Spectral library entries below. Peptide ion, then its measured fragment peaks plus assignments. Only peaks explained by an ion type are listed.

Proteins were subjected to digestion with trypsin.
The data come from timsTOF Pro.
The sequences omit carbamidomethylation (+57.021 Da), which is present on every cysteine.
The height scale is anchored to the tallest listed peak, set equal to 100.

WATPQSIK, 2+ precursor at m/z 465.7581
313.153 [12%] = int(PQS)
347.229 [6%] = y3
457.279 [12%] = y4-H2O
572.342 [100%] = y5
673.393 [32%] = y6
726.415 [15%] = y7-H2O
744.427 [36%] = y7
Posterior probability: 98%

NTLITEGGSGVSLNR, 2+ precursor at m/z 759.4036
301.188 [7%] = a3
311.175 [12%] = b3-H2O
312.155 [5%] = b3-NH3
329.184 [28%] = b3
442.268 [28%] = b4
489.280 [17%] = y4
525.304 [16%] = b5-H2O
543.315 [16%] = b5
595.315 [7%] = y12++
642.855 [6%] = y13-H2O++
645.371 [21%] = y6
651.859 [6%] = y13++
672.358 [10%] = b6
729.384 [8%] = b7
732.405 [11%] = y7
789.425 [23%] = y8
846.446 [72%] = y9
975.494 [41%] = y10
1076.537 [100%] = y11
1189.625 [22%] = y12
1302.709 [14%] = y13
Posterior probability: 99%